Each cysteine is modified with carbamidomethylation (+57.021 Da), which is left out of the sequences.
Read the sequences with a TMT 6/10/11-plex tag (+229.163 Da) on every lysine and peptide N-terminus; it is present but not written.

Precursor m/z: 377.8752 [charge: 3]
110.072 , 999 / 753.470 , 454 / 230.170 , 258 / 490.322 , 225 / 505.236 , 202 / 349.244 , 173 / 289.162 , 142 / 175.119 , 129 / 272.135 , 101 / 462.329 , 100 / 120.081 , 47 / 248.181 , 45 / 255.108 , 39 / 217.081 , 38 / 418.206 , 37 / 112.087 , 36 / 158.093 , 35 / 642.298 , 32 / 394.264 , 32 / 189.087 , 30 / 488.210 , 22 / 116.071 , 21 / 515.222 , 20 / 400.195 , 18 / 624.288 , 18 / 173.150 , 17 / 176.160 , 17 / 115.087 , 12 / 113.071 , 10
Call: FIHSENR [99%]
PTMs: only the fixed ones
Formula: C47[13C]4H79N14[15N]O14
Theoretical neutral mass: 1130.6035 Da
Error: +0.2 ppm
Explained intensity: 80%
Organism: Homo sapiens
Cleavage: one end was not made by the enzyme
Order not shown by the fragments: F1-I2
Peak assignments:
m/z 110.072: imm H
m/z 230.170: tag ion
m/z 490.322: b2
m/z 505.236: y4
m/z 349.244: a1
m/z 289.162: y2
m/z 175.119: y1
m/z 272.135: y2-NH3
m/z 462.329: a2
m/z 120.081: imm F
m/z 217.081: int. SE
m/z 418.206: y3
m/z 112.087: imm R-NH3
m/z 158.093: y1-NH3
m/z 642.298: y5
m/z 189.087: int. SE-CO
m/z 488.210: y4-NH3
m/z 400.195: y3-H2O
m/z 624.288: y5-H2O

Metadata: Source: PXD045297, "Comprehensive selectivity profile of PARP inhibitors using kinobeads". Sample source (organism): Homo sapiens. Sample conditions: material: lysate mix of HEK293, K-562, HepG2 cells and placenta; method: kinobeads pull-down, TMT labelled. Digestion was done with trypsin.